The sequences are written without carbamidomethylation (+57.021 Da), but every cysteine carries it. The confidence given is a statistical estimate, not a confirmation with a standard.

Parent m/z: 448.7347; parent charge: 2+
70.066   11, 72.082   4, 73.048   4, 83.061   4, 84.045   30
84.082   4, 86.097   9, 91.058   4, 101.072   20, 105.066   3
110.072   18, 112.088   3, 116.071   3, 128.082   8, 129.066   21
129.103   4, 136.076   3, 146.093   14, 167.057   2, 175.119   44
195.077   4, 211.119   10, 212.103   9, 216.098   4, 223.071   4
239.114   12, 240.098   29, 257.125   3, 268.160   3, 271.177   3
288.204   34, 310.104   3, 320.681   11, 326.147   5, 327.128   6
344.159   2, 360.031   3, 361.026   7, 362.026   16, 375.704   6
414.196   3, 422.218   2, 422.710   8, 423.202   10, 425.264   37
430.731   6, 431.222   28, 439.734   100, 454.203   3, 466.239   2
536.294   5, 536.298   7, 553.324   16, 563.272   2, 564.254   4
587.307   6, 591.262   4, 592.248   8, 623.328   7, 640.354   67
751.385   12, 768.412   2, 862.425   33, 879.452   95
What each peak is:
- y1 +R, 175.119
- y2 +L, 288.204
- y3 +H, 425.264
- y4 +Q, 553.324
- y5 +S, 640.354
- y5++, 320.681
- y6 +Q, 768.412
- b2 +QQ, 257.125
- b3 +S, 344.159
- y2-NH3, 271.177
- y4-NH3, 536.294
- y5-NH3, 623.328
- y6-NH3, 751.385
- y6-H2O++, 375.704
- b2-H2O, 239.114
- b2-NH3, 240.098
- b3-H2O, 326.147
- b3-NH3, 327.128
- b4-H2O, 454.203
- b5-H2O, 591.262
- b5-NH3, 592.248
- a1, 101.072
- precursor-H2O++, 439.734
- internal QS, 216.098
- internal SQHL, 466.239
- Q-NH3 immonium, 84.045
- L/I immonium, 86.097
- H immonium, 110.072
- R-NH3 immonium, 112.088
Peptide call: QQSQHLR (strong)
Formula: C36H61N15O12 | Explained intensity: 59% | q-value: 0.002 | Neutral mass: 895.455 Da | Residues the ladder does not order: none

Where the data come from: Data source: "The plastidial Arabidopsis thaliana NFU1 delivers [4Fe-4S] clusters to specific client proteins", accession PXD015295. Sample organism: Arabidopsis thaliana. Conditions of this sample: material: seedlings; time: 14 days; extract: anti-GFP co-immunoprecipitate. The peptides result from digestion with trypsin. MS instrument: Q Exactive. The peak lists were processed by MaxQuant, which moves fragments of known charge to their 1+ m/z.